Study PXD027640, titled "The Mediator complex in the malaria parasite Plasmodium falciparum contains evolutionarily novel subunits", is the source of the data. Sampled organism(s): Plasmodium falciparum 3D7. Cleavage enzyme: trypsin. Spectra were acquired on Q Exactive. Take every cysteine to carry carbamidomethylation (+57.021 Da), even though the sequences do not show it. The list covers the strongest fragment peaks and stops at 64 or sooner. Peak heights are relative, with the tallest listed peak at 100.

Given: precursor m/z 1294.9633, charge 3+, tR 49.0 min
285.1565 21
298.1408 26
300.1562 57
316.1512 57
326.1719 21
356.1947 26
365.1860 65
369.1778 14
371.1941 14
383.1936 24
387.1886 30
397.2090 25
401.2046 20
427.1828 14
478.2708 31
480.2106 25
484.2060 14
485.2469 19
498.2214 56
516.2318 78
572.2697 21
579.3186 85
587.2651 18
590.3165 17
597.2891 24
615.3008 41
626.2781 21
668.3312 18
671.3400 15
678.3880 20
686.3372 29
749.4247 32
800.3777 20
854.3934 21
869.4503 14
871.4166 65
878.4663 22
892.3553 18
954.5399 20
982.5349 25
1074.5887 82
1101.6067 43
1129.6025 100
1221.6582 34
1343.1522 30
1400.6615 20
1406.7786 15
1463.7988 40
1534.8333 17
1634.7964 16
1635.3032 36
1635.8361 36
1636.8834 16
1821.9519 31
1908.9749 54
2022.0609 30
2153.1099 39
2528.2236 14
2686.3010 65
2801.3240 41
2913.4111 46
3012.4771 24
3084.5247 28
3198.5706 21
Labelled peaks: 365.1860 is y3 +MSK; 478.2708 is y4 +I; 579.3186 is y5 +T; 678.3880 is y6 +V; 749.4247 is y7 +A; 878.4663 is y8 +E; 1074.5887 is y10 +PV; 1221.6582 is y11 +F; 1406.7786 is y13 +GK; 1463.7988 is y14 +G; 1534.8333 is y15 +A; 1821.9519 is y18 +GET; 1908.9749 is y19 +S; 2022.0609 is y20 +L; 2153.1099 is y21 +M; 1343.1522 is y26++; 1400.6615 is y27++ +D; 2913.4111 is y28 +L; 3012.4771 is y29 +V; 1634.7964 is y32++ +ANA; 300.1562 is b3 +AEV; 401.2046 is b4 +T; 516.2318 is b5 +D; 615.3008 is b6 +V; 686.3372 is b7 +A; 800.3777 is b8 +N; 871.4166 is b9 +A; 383.1936 is b4-H2O; 498.2214 is b5-H2O; 597.2891 is b6-H2O; 668.3312 is b7-H2O; 854.3934 is b9-NH3; 285.1565 is internal-VAN; 298.1408 is internal-VTD-H2O; 316.1512 is internal-VTD; 326.1719 is internal-PVE; 356.1947 is internal-VANA; 387.1886 is internal-TDVA; 397.2090 is internal-PVEA; 1635.3032 is y32++ M+1
What it could be:
- AEVTDVANAVLDGTDCVMLSGETAGGKFPVEAVTIMSK, 99%
PTMs: only the fixed ones; Mass error: -1.4 ppm; Intensity explained: 69%; Cleavages seen: 25 of 37; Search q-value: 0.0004; Protein: Pyruvate kinase (PF3D7_0626800, C6KTA4); Protein's organism: Plasmodium falciparum